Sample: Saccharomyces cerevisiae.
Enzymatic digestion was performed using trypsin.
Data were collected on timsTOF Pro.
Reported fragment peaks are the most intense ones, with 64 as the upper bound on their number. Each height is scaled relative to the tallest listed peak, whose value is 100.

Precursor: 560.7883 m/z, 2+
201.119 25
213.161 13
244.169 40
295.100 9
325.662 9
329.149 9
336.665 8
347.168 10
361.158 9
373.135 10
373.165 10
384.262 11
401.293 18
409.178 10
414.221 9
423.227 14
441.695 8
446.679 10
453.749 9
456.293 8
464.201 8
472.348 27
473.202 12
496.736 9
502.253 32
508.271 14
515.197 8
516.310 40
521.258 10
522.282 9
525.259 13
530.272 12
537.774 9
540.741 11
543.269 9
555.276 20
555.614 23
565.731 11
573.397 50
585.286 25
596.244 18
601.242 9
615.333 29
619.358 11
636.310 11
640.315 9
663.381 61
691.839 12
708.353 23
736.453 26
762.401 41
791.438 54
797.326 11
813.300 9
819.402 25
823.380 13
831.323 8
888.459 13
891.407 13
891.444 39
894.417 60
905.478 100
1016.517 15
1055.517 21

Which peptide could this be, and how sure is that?
SQNQFDLIR, secure

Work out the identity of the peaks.
- 384.262: y3-NH3
- 401.293: y3
- 508.271: y8-H2O 2+
- 516.310: y4
- 663.381: y5
- 791.438: y6
- 888.459: y7-NH3
- 905.478: y7
- 1016.517: y8-NH3

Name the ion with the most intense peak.
Peak m/z 905.478 -> y7: the last 7 residues (NQFDLIR), charge 1+.

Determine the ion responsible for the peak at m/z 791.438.
The peak at m/z 791.438 belongs to y6, i.e. the last 6 residues (QFDLIR), charge 1+.

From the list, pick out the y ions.
y3, y4, y5, y6 and y7.